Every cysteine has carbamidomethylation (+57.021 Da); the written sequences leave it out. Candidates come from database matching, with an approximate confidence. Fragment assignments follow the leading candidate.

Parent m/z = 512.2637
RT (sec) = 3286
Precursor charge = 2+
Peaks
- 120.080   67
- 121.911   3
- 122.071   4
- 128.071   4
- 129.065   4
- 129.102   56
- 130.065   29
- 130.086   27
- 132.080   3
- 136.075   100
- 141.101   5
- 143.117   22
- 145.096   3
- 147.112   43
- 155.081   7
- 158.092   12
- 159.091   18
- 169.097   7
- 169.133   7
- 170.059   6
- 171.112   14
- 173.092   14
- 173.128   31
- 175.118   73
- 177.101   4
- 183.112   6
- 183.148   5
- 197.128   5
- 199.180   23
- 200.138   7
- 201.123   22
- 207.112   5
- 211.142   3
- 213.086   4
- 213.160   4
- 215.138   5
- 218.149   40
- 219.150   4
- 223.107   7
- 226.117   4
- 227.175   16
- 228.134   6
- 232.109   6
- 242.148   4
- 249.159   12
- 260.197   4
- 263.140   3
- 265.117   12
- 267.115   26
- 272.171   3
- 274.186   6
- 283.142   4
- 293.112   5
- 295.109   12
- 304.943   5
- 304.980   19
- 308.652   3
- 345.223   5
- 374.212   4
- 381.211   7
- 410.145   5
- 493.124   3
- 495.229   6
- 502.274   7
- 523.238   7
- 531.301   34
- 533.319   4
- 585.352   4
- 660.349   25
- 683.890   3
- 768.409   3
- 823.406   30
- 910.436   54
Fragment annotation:
* 175.118 = y1 +R
* 274.186 = y2 +V
* 345.223 = y3 +A
* 531.301 = y4 +W
* 660.349 = y5 +E
* 823.406 = y6 +Y
* 910.436 = y7 +S
* 201.123 = b2 +IS
* 158.092 = y1-NH3
* 183.112 = b2-H2O
* 173.128 = a2
* 136.075 = Imm-Y
* 159.091 = Imm-W
Top candidate: ISYEWAVR
Assignment confidence: very strong
Modified residues: none | Precursor mass error: -5.5 ppm | Share of listed intensity explained: 39% | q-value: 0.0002 | Neutral mass: 1022.513 Da | Order not shown by the fragments: none

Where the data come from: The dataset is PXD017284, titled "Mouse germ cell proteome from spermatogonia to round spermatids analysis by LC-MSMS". The sample was obtained from Mus musculus. Sample details: material: male germ cells; fraction: fraction 3. The protease used was trypsin. The fragmentation method was HCD, and the measurements were made on Q Exactive HF.